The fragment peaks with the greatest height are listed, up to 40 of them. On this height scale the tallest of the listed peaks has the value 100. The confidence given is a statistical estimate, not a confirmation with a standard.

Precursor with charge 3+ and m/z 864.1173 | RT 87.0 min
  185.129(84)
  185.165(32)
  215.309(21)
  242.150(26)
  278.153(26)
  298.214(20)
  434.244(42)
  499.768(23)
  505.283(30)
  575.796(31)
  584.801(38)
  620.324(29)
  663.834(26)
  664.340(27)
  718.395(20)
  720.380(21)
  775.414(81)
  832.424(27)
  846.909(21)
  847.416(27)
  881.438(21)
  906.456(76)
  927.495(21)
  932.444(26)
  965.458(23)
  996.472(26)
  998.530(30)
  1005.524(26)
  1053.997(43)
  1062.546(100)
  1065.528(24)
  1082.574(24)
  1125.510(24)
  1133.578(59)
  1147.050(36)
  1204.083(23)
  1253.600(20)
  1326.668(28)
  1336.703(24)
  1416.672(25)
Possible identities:
- LAGVGNAATTAATSASLAGVMGNVAGVMK	90%
Theoretical neutral mass: 2589.3255 Da; Bonds covered: 13 of 28; Source protein: Similar to chromatin modifying protein 2B (Esi_0024_0101, D8LJ70); Residues: 81-109; Order taken from the database: L1-A2, V4-A11, T13-L17, N23-V24, G26-V27, M28-K29
Fragment annotation:
278.15 y2
434.24 y4
505.28 y5
718.40 y7
775.41 y8
906.46 y9
1005.52 y10
1062.55 y11
1133.58 y12
832.42 y18^2+
185.13 b2
242.15 b3
927.50 b11
998.53 b12
1326.67 b16-H2O
Another precursor seems to contribute: ALLWDEAVYLYKEDAQYDSAVK (3+), giving b3 298.21, y8 881.44, y9 996.47, y10 1125.51, y11 1253.60, y12 1416.67

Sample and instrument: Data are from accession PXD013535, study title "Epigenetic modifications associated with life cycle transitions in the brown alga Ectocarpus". The sample material stems from Ectocarpus siliculosus. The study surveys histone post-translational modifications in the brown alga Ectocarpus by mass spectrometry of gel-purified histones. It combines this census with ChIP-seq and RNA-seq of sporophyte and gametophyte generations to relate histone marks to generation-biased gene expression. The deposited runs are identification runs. The sample: strain: Ec32; material: histones from isolated nuclei; extract: acid-extracted histones, SDS-PAGE gel band, protease digest. Protease: trypsin. Instrument = Q Exactive HF-X; fragmentation = HCD.